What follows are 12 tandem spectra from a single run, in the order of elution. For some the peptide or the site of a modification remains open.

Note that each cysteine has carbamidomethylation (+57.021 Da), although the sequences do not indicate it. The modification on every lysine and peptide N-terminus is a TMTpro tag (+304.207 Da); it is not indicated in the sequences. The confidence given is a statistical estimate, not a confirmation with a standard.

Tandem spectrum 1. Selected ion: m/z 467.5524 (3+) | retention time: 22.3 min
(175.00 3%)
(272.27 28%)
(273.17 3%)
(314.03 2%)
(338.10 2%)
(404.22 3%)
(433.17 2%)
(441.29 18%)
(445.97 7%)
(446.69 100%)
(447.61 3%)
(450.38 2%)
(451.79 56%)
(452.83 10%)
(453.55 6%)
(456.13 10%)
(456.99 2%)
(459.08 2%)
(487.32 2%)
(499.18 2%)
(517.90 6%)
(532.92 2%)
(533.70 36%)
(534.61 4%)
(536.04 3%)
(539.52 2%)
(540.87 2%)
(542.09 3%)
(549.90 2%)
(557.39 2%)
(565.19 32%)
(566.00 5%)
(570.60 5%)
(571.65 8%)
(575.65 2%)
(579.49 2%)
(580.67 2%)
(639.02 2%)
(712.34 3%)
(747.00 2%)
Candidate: unidentified
Measured neutral mass: 1399.635 Da

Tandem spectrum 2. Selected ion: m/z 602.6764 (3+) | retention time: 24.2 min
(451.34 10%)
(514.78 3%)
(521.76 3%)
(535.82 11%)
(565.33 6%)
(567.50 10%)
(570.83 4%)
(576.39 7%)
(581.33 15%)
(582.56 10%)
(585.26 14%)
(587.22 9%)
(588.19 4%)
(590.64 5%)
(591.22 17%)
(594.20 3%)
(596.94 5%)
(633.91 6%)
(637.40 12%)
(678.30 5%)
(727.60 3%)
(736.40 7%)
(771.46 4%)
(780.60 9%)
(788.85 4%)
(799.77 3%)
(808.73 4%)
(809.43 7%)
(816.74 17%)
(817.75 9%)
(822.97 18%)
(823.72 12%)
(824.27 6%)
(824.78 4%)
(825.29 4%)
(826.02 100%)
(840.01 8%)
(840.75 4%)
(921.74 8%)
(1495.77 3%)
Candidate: RTEHNQVGEK
Chance of being right: 90%
Bonds covered: 3 of 9 | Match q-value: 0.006 | Measured neutral mass: 1805.007 Da | Residues whose order the peaks leave open: R1-Q6, G8-E9
Matched peaks: 451.34 = y1, 535.82 = b6^2+, 576.39 = b7-H2O^2+, 585.26 = b7^2+, 596.94 = p-H2O^3+, 637.40 = y3, 678.30 = b9^2+, 736.40 = y4

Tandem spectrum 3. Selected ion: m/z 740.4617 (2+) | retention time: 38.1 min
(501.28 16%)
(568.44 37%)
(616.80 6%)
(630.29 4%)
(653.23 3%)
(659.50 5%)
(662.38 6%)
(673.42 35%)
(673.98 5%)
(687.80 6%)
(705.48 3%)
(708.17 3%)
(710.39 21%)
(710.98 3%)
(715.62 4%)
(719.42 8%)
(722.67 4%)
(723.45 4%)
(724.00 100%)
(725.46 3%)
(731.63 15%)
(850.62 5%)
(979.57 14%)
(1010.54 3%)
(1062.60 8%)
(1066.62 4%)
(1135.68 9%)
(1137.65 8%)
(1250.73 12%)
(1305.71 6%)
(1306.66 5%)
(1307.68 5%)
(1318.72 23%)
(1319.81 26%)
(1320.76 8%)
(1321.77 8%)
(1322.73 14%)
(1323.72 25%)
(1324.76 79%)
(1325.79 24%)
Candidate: LKESAPAR
Chance of being right: 85%
Not ruled out: LKEPTQR, probability 5%
Bonds covered: 6 of 7 | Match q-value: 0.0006 | Measured neutral mass: 1478.909 Da | Residues whose order the peaks leave open: P6-A7
Matched peaks under the best match: 501.28 = y5, 630.29 = y6, 731.63 = p-H2O^2+, 850.62 = b2, 979.57 = b3, 1062.60 = y7, 1066.62 = b4, 1137.65 = b5, 1305.71 = b7, 1306.66 = b7 isotope

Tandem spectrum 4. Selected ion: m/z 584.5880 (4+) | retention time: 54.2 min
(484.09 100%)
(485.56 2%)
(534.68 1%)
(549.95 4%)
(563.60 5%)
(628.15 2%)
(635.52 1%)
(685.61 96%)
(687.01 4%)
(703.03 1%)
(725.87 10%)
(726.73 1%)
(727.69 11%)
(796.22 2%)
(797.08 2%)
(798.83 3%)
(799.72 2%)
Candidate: CLKDEDPYVRK
Chance of being right: 65%
Measured neutral mass: 2334.323 Da
Matched peaks: 484.09 = y5^2+, 563.60 = b4^2+, 628.15 = b5^2+, 685.61 = b6^2+, 725.87 = b7-NH3^2+

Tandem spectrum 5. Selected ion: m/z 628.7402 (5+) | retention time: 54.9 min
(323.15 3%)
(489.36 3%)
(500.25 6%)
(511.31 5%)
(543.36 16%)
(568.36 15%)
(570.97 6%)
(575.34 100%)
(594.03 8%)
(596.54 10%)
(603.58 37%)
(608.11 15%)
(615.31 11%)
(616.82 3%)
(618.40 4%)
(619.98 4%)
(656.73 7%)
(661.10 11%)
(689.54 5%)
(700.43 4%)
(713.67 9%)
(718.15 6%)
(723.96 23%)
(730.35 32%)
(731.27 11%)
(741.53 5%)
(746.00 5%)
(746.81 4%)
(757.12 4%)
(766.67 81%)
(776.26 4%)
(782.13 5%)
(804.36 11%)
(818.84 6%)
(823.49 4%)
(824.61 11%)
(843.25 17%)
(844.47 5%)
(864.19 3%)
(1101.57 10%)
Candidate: none found
Measured neutral mass: 3138.665 Da

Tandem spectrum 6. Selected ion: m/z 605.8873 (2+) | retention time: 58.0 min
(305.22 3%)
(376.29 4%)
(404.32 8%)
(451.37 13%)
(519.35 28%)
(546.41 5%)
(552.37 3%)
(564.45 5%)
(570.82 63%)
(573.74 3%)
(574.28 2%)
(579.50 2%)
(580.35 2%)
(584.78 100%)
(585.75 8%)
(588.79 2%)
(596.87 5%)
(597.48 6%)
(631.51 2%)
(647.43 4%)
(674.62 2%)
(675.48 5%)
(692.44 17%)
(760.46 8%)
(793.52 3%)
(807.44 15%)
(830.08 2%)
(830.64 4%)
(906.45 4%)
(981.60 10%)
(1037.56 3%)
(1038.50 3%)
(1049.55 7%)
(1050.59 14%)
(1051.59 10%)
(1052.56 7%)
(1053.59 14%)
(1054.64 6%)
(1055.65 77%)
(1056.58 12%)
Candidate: unassigned
Measured neutral mass: 1209.760 Da

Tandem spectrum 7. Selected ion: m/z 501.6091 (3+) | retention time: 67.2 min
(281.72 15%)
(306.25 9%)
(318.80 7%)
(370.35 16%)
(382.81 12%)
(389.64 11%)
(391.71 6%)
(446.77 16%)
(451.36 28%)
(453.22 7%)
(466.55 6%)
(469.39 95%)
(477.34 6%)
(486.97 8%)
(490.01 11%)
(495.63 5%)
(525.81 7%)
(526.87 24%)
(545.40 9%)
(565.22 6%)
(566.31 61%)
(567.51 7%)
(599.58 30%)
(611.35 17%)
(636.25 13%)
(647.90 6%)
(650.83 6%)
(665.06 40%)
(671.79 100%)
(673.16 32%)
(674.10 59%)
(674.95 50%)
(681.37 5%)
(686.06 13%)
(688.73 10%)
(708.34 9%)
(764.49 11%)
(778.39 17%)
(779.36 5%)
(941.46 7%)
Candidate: TRYPDIFMR
Chance of being right: 98%
Bonds covered: 7 of 8 | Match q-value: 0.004 | Measured neutral mass: 1501.805 Da | Residues whose order the peaks leave open: T1-R2
Matched peaks: 281.72 = b2^2+, 306.25 = y2, 389.64 = y6^2+, 453.22 = y3, 469.39 = b5^2+, 495.63 = p-H2O^3+, 525.81 = b6^2+, 545.40 = b2-NH3, 566.31 = y4, 599.58 = b7^2+, 665.06 = b8^2+, 681.37 = y5, 708.34 = b3-NH3, 778.39 = y6, 779.36 = y6 isotope, 941.46 = y7

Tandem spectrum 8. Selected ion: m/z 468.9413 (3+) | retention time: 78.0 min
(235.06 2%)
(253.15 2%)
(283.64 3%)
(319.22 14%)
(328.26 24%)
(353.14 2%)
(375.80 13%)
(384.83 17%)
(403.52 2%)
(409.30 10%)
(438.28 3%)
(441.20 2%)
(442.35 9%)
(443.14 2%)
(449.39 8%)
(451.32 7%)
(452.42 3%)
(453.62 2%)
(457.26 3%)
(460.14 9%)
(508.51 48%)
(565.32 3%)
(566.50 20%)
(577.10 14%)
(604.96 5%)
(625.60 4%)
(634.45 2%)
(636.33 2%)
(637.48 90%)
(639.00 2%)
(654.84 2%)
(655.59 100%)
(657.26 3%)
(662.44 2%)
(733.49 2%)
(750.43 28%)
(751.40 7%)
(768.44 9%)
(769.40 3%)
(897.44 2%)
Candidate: unassigned
Measured neutral mass: 1403.802 Da

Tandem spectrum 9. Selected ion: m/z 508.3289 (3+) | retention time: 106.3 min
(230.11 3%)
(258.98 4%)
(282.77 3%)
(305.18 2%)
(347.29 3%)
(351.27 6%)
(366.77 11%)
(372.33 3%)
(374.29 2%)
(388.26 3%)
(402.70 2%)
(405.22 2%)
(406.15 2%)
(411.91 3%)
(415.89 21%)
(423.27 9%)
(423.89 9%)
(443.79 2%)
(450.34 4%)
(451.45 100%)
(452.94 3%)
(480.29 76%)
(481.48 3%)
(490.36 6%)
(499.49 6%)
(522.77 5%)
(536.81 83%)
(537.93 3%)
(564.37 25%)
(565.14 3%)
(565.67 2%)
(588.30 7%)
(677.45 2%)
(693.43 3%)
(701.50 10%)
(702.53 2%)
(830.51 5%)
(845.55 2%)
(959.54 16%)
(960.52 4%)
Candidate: LAVLEEIK
Chance of being right: 90%
Bonds covered: 5 of 7 | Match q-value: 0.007 | Measured neutral mass: 1521.965 Da | Residues whose order the peaks leave open: L1-V3
Matched peaks: 282.77 = y2^2+, 347.29 = y3^2+, 351.27 = b4^2+, 411.91 = y4^2+, 415.89 = b5^2+, 451.45 = y1, 480.29 = b6^2+, 536.81 = b7^2+, 564.37 = y2, 588.30 = b3, 693.43 = y3, 701.50 = b4, 702.53 = b4 isotope, 830.51 = b5, 959.54 = b6, 960.52 = b6 isotope

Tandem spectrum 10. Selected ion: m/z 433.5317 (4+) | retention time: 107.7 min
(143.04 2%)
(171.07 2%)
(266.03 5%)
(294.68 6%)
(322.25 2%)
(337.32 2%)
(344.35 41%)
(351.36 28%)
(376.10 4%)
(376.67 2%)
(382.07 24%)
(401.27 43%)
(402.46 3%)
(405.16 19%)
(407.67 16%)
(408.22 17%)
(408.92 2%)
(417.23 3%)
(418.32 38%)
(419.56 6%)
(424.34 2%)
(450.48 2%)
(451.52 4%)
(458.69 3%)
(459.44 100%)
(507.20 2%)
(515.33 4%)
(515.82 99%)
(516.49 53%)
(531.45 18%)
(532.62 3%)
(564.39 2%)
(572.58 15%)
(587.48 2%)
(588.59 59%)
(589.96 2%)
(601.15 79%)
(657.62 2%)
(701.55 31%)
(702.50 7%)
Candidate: ILGLLDTHLK
Chance of being right: 99%
Bonds covered: 6 of 9 | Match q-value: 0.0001 | Measured neutral mass: 1730.098 Da | Residues whose order the peaks leave open: D6-L9
Matched peaks: 344.35 = y6^3+, 351.36 = y3^2+ or b4^2+, 382.07 = y7^3+, 401.27 = y8^3+, 408.22 = b5^2+, 418.32 = b1, 450.48 = y5-H2O^2+, 451.52 = y1, 459.44 = y5^2+, 515.82 = y6^2+ or b7^2+, 531.45 = b2, 532.62 = b2 isotope, 572.58 = y7^2+, 588.59 = b3, 601.15 = y8^2+, 701.55 = y3 or b4

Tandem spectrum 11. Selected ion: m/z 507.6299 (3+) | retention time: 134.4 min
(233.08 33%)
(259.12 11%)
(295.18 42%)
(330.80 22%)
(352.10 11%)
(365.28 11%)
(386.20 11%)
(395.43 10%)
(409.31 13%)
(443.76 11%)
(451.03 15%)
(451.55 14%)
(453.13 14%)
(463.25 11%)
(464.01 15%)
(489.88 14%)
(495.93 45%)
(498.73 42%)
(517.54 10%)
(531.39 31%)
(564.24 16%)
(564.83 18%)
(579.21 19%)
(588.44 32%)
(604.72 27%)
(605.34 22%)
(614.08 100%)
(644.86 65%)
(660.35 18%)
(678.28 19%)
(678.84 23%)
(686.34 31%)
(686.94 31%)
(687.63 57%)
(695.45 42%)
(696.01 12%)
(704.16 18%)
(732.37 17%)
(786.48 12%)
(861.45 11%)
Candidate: LLEEDGTIITL
Chance of being right: 90%
Bonds covered: 7 of 10 | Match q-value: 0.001 | Measured neutral mass: 1519.868 Da | Residues whose order the peaks leave open: L1-L2, G6-I8
Matched peaks: 233.08 = y2, 443.76 = b5-H2O^2+, 453.13 = b5^2+, 531.39 = b2, 588.44 = b8^2+, 644.86 = b9^2+, 660.35 = b3, 686.34 = b10-H2O^2+, 695.45 = b10^2+, 732.37 = y7, 861.45 = y8

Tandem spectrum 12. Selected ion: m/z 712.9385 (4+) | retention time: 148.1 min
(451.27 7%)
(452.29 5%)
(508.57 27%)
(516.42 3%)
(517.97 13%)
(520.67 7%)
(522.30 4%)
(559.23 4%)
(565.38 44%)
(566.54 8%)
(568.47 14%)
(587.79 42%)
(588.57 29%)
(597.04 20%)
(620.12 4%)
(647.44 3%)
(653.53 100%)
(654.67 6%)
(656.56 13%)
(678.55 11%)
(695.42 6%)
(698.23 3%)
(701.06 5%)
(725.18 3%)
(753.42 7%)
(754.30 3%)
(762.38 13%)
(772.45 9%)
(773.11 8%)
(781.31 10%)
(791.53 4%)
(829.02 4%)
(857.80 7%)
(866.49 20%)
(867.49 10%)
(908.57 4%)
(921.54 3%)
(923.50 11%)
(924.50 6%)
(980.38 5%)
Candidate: TTTLSILTGLLPPTSGTVLIGGK
Chance of being right: 90%
Bonds covered: 9 of 22 | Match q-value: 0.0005 | Measured neutral mass: 2847.725 Da | Residues whose order the peaks leave open: T1-I6, T8-G9, L11-V18
Matched peaks: 451.27 = y1, 508.57 = y2, 517.97 = b7^2+, 565.38 = y3, 566.54 = y3 isotope, 568.47 = y9^2+ or b8^2+, 597.04 = b9^2+, 653.53 = b10^2+, 678.55 = y4, 772.45 = y13^2+, 791.53 = y5, 829.02 = y14^2+, 921.54 = b6

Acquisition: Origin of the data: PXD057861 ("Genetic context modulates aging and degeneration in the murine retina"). Taxonomy: Mus musculus. Half retinas extracted in methanol:acetonitrile:water, protein pellets resolubilized, reduced, alkylated, trypsin digested, C18 cleaned, TMTpro 16-plex labelled with pooled carrier; nanoLC 180 min on Orbitrap Eclipse with FAIMS, SPS MS3 real-time search, positive mode. The sample: material: retina; mixed conditions: nine mouse strains at 4, 12 and 18 months, both sexes, plus pooled carrier channel. Digestion enzyme: trypsin. The instrument in this experiment was Orbitrap Eclipse; ions were fragmented by CID. Fragment m/z values are accurate only to about 0.5.